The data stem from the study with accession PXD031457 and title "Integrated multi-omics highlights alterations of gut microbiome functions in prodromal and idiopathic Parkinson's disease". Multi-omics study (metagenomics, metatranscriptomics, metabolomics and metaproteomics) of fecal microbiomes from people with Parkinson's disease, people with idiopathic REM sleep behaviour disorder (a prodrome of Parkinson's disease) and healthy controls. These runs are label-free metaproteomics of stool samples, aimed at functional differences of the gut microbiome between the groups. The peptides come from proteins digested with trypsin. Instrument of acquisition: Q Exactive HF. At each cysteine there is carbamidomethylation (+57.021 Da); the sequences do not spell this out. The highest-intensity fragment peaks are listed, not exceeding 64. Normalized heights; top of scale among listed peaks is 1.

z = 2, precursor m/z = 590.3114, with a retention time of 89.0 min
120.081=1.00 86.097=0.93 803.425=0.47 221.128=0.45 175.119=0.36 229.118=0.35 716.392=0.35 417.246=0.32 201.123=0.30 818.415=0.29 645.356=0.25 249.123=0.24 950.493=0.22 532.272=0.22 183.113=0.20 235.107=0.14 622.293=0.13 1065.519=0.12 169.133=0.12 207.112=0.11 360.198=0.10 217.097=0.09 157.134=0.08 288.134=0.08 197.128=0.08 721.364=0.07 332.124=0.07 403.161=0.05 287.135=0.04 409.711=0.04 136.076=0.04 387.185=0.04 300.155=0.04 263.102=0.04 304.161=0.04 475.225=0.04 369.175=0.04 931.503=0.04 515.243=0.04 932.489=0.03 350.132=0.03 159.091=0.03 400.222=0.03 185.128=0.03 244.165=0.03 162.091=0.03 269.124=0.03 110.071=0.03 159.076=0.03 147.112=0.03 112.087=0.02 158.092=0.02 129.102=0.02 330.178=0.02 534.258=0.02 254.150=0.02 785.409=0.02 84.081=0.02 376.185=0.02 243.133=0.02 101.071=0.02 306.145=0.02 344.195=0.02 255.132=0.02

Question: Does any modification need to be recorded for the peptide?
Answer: No, there is none to report.

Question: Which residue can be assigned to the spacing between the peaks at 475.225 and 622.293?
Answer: The gap equals 147.068 and corresponds to phenylalanine (F), which has a residue mass of 147.068.

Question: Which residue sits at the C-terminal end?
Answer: The residue is arginine (R).

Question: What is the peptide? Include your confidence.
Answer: TFLPVFDANR, 0.98

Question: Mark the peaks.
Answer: immonium L/I (86.097) | immonium R-NH3 (112.087) | immonium F (120.081) | y1-NH3 (158.092) | PV-CO internal (169.133) | y1 (175.119) | PV internal (197.128) | a2 (221.128) | FD-CO internal (235.107) | b2 (249.123) | FD internal (263.102) | b3-H2O (344.195) | y3 (360.198) | y7++ (409.711) | y4 (475.225) | y5 (622.293) | y6 (721.364) | y7 (818.415) | y8 (931.503)

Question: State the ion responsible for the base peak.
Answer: At m/z 120.081 the ion is immonium F, which denotes the immonium ion of phenylalanine.

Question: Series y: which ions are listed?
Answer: y1, y3, y4, y5, y6, y7 and y8.